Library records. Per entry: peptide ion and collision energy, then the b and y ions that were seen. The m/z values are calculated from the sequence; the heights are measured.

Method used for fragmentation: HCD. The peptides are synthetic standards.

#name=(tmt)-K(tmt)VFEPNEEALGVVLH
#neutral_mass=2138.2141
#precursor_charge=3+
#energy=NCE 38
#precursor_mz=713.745
* 156.077 -> 1000 (y1);
* 269.161 -> 230 (y2);
* 294.218 -> 30 (b1^2);
* 343.752 -> 50 (b2^2);
* 368.229 -> 40 (y3);
* 417.286 -> 60 (b3^2);
* 481.807 -> 190 (b4^2);
* 524.319 -> 10 (y5);
* 530.334 -> 30 (b5^2);
* 587.355 -> 60 (b6^2);
* 587.428 -> 30 (b1);
* 651.877 -> 140 (b7^2);
* 686.497 -> 20 (b2);
* 716.398 -> 310 (b8^2);
* 751.916 -> 310 (b9^2);
* 808.458 -> 60 (b10^2);
* 833.565 -> 20 (b3);
* 836.969 -> 110 (b11^2);
* 837.483 -> 220 (y8);
* 962.608 -> 60 (b4)
END

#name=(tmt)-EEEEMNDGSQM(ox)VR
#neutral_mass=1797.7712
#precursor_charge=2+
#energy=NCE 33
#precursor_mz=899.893
* 175.119 -> 400 (y1);
* 274.187 -> 133 (y2);
* 359.213 -> 333 (b1);
* 488.255 -> 333 (b2);
* 617.298 -> 333 (b3);
* 693.335 -> 733 (y6);
* 746.341 -> 333 (b4);
* 877.381 -> 267 (b5);
* 991.424 -> 133 (b6);
* 1053.445 -> 67 (y9);
* 1106.451 -> 1000 (b7);
* 1182.488 -> 67 (y10);
* 1250.504 -> 133 (b9);
* 1378.563 -> 67 (b10)
END

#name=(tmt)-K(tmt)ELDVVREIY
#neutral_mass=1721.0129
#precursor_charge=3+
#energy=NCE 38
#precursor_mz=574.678
* 182.081 -> 160 (y1);
* 294.218 -> 80 (b1^2);
* 295.165 -> 40 (y2);
* 358.739 -> 250 (b2^2);
* 415.281 -> 80 (b3^2);
* 472.794 -> 1000 (b4^2);
* 522.329 -> 530 (b5^2);
* 571.863 -> 270 (b6^2);
* 679.377 -> 70 (y5);
* 778.446 -> 340 (y6);
* 893.473 -> 120 (y7);
* 1006.557 -> 90 (y8);
* 1135.599 -> 70 (y9)
END

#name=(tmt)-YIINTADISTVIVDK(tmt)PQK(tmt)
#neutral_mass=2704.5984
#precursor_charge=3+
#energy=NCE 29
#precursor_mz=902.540
* 376.276 -> 170 (y1);
* 393.234 -> 170 (b1);
* 479.826 -> 1000 (y4^2);
* 506.318 -> 200 (b2);
* 537.340 -> 60 (y5^2);
* 586.874 -> 130 (y6^2);
* 601.387 -> 430 (y3);
* 619.402 -> 160 (b3);
* 643.416 -> 120 (y7^2);
* 692.950 -> 50 (y8^2);
* 733.445 -> 130 (b4);
* 743.474 -> 50 (y9^2);
* 786.990 -> 80 (y10^2);
* 834.492 -> 80 (b5);
* 843.532 -> 140 (y11^2);
* 901.045 -> 50 (y12^2);
* 905.529 -> 60 (b6);
* 936.564 -> 50 (y13^2);
* 958.645 -> 180 (y4);
* 987.088 -> 60 (y14^2);
* 1020.556 -> 420 (b7);
* 1044.109 -> 140 (y15^2);
* 1053.117 -> 270 (b15^2);
* 1073.672 -> 230 (y5);
* 1100.651 -> 140 (y16^2);
* 1133.640 -> 150 (b8);
* 1157.193 -> 90 (y17^2);
* 1165.672 -> 40 (b17^2);
* 1172.740 -> 270 (y6);
* 1220.672 -> 60 (b9);
* 1285.824 -> 180 (y7);
* 1321.720 -> 60 (b10);
* 1384.893 -> 50 (y8);
* 1420.788 -> 40 (b11);
* 1533.873 -> 60 (b12);
* 1572.973 -> 60 (y10);
* 1632.941 -> 20 (b13);
* 1747.968 -> 180 (b14)
END

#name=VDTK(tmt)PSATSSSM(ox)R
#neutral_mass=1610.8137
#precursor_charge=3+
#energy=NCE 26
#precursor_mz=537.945
* 175.119 -> 40 (y1);
* 215.103 -> 190 (b2);
* 316.150 -> 60 (b3);
* 337.208 -> 260 (b4^2);
* 385.734 -> 70 (b5^2);
* 464.769 -> 130 (b7^2);
* 470.214 -> 1000 (y9^2);
* 515.293 -> 70 (b8^2);
* 583.250 -> 220 (y5);
* 602.325 -> 60 (b10^2);
* 648.843 -> 80 (y10^2);
* 673.408 -> 540 (b4);
* 684.298 -> 310 (y6);
* 699.366 -> 140 (y11^2);
* 755.335 -> 130 (y7);
* 756.880 -> 60 (y12^2);
* 842.367 -> 120 (y8);
* 939.420 -> 800 (y9)
END